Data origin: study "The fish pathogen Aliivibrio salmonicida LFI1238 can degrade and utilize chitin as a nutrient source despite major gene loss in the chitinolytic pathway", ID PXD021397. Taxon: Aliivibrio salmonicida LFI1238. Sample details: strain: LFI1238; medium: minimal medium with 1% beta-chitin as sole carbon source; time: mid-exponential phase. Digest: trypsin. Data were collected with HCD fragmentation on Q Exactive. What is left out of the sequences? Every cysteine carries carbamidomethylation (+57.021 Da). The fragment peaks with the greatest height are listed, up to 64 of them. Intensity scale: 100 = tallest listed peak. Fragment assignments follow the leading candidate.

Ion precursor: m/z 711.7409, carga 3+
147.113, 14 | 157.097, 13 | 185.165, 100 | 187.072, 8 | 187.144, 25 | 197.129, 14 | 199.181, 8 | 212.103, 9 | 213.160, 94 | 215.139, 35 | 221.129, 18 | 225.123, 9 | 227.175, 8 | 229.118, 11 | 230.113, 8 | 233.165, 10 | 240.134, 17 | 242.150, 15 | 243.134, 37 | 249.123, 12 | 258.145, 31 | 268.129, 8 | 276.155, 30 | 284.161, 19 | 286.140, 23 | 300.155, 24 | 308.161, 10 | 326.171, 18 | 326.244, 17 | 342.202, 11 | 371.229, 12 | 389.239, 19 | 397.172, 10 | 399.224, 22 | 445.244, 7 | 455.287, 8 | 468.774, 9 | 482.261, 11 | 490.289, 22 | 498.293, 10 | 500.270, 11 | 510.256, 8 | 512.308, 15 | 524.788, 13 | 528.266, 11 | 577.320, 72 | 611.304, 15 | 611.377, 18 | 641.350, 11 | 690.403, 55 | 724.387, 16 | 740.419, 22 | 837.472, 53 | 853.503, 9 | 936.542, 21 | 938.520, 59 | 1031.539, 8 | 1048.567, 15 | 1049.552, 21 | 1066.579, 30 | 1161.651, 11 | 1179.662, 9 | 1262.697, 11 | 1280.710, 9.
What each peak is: [(147.113, "y(1)"), (157.097, "internal GV"), (185.165, "a(2)"), (187.072, "internal EG"), (187.144, "internal LT-CO"), (197.129, "internal LT-H2O"), (199.181, "internal LL-CO"), (212.103, "internal QT-H2O"), (213.160, "b(2)"), (215.139, "internal LT"), (221.129, "internal TF-CO"), (225.123, "internal LE-H2O"), (227.175, "internal LL"), (229.118, "internal VE"), (230.113, "internal QT"), (242.150, "internal LQ"), (243.134, "internal LE"), (249.123, "internal TF"), (258.145, "y(2)-H2O"), (268.129, "internal EGV-H2O"), (276.155, "y(2)"), (286.140, "internal EGV"), (300.155, "internal LEG"), (326.244, "b(3)"), (342.202, "internal VEL"), (371.229, "y(3)-H2O"), (389.239, "y(3)"), (399.224, "internal LEGV"), (455.287, "b(4)"), (490.289, "y(4)"), (512.308, "b(5)"), (524.788, "y(9)-H2O 2+"), (577.320, "y(5)"), (611.377, "b(6)"), (690.403, "y(6)"), (740.419, "b(7)"), (837.472, "y(7)"), (853.503, "b(8)"), (936.542, "b(9)-H2O"), (938.520, "y(8)"), (1048.567, "y(9)-H2O"), (1049.552, "y(9)-NH3"), (1066.579, "y(9)"), (1161.651, "y(10)-H2O"), (1179.662, "y(10)"), (1262.697, "y(11)-H2O"), (1280.710, "y(11)")]
Potential peptides:
  VLLEGVELTLQTFISTIEK, 0.99
Calculated mass: 2132.1980 Da; Mass error: +1.3 ppm; Cleavages seen: 17 of 18; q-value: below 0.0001; Protein match: Protein GrpE (grpE, B6EKA3); Position in protein: 118-136; Neutral mass: 2132.201 Da